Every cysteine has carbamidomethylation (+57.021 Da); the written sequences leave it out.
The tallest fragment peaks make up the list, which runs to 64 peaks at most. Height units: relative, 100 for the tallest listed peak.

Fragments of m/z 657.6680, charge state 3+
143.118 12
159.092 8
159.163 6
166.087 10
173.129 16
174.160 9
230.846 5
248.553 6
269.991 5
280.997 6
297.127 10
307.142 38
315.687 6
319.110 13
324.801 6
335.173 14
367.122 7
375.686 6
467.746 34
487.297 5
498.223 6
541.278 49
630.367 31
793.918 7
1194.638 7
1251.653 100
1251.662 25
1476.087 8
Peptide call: RLNDHNIAFIGPPASAMF (fairly confident, 90%)
PTMs: none
Precursor error: -0.5 ppm
Explained intensity: 31%
Bonds covered: 7 of 17
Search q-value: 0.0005
Source protein: Acetyl-CoA carboxylase (pod-2, H2L0M0)
Cleavage: one end was not made by the enzyme
Matched peaks:
  166.087 y1
  297.127 y2
  375.686 b6^2+
  467.746 b8^2+
  541.278 b9^2+
  1194.638 b10
  1251.662 b11

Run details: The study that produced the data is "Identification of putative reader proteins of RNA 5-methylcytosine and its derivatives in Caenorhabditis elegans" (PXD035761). Sampled organism(s): Caenorhabditis elegans. The sample: material: whole worm lysate, RNA bait pulldown; time: gravid adult; medium: NGM plates with E. coli HB101. Proteins were digested with trypsin. What were the spectra measured on? Q Exactive. Processing: isotope clusters collapsed and converted to charge 1; other peaks left as measured.